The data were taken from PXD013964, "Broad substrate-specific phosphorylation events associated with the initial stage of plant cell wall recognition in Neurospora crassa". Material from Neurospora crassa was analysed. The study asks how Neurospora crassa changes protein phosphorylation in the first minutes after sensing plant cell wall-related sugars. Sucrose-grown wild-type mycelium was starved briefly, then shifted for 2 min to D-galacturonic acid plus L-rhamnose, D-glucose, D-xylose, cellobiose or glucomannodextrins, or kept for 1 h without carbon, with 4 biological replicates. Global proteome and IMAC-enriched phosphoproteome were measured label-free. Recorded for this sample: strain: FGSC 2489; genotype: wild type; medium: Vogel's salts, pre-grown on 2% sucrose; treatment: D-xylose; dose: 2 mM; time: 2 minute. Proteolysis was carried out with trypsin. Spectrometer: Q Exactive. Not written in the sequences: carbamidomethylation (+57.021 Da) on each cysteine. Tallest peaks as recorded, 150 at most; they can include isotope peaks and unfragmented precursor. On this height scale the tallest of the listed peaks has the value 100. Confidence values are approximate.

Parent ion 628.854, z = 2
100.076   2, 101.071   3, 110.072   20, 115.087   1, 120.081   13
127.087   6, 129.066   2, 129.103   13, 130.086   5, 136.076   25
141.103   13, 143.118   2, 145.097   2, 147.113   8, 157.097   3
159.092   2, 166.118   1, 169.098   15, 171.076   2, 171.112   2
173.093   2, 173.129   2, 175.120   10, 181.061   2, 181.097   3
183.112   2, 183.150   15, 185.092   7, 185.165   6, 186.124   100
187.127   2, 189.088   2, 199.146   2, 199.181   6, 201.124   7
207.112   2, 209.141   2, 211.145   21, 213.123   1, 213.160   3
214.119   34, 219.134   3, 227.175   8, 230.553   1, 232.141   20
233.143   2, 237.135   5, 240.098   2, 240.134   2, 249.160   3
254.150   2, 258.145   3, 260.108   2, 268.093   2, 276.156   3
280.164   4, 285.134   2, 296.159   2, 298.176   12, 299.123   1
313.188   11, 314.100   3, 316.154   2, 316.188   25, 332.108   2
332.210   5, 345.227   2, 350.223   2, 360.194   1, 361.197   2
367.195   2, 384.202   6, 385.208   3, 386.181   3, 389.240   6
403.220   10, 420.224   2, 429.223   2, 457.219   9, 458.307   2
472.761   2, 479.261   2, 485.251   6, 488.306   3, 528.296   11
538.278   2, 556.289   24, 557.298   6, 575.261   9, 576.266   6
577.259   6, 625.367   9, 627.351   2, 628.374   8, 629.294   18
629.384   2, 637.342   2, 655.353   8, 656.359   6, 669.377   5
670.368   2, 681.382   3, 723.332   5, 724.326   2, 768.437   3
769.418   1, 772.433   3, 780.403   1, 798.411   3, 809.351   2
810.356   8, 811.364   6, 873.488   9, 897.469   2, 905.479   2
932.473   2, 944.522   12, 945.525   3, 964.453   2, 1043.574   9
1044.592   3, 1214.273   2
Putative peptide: NVVATFHVLEK, probability 0.99
PTMs: none; Bond coverage: 9 of 10; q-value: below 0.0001; Residues the ladder does not order: N1-V2
Assigned peaks: 147.113 -> y1; 276.156 -> y2; 389.240 -> y3; 488.306 -> y4; 625.367 -> y5; 772.433 -> y6; 873.488 -> y7; 944.522 -> y8; 472.761 -> y8(2+); 214.119 -> b2; 313.188 -> b3; 129.103 -> y1-H2O; 130.086 -> y1-NH3; 258.145 -> y2-H2O; 296.159 -> b3-NH3; 367.195 -> b4-NH3; 186.124 -> a2; 384.202 -> internal-FHV; 386.181 -> internal-TFH; 457.219 -> internal-ATFH; 479.261 -> internal-HVLE; 485.251 -> internal-TFHV; 110.072 -> immonium H; 120.081 -> immonium F; 187.127 -> a2+i; 385.208 -> internal-FHV+i; 945.525 -> y8+i